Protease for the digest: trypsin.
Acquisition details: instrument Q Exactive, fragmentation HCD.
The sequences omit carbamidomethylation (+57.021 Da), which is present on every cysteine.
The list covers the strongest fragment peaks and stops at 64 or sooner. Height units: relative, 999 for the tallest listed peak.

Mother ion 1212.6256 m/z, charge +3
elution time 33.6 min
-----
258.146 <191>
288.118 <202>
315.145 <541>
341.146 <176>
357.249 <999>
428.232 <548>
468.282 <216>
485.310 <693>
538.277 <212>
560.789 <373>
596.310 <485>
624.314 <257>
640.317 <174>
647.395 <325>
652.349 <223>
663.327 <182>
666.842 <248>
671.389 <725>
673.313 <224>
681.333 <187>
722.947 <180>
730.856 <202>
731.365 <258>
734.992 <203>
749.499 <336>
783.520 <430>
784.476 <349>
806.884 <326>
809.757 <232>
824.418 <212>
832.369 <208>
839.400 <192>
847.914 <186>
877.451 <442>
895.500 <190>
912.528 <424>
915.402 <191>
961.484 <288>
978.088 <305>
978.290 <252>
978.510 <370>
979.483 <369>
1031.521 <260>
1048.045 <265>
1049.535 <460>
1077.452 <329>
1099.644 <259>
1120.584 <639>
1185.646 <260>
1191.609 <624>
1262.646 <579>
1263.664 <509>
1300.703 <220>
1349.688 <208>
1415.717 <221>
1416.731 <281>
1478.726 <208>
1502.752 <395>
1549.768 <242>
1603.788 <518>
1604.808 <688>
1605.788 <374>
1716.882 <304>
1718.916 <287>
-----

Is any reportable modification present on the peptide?
The answer is no.

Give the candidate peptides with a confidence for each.
TLQGHSGPVTAAAASEASGLLLTSDDSSVQLWQIPK, probability 0.98

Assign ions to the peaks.
y3 at 357.249 | y4 at 485.310 | y5 at 671.389 | y6 at 784.476 | y7 at 912.528 | y10 at 1185.646 | y11 at 1300.703 | y12 at 1415.717 | y13 at 1502.752 | y14 at 1603.788 | y15 at 1716.882 | b6 at 624.314 | b7 at 681.333 | b9 at 877.451 | b10 at 978.510 | b11 at 1049.535 | b12 at 1120.584 | b12^2 at 560.789 | b13 at 1191.609 | b13^2 at 596.310 | b14 at 1262.646 | b15 at 1349.688 | b16 at 1478.726 | b17 at 1549.768 | y4-NH3 at 468.282 | y7-NH3 at 895.500 | b7-H2O at 663.327 | b10-NH3 at 961.484 | b11-H2O at 1031.521 | b15-NH3^2 at 666.842 | b16-H2O^2 at 730.856 | b16-NH3^2 at 731.365 | int SGL at 258.146 | int ASE at 288.118 | int WQ at 315.145 | int QLW at 428.232 | y12 13C at 1416.731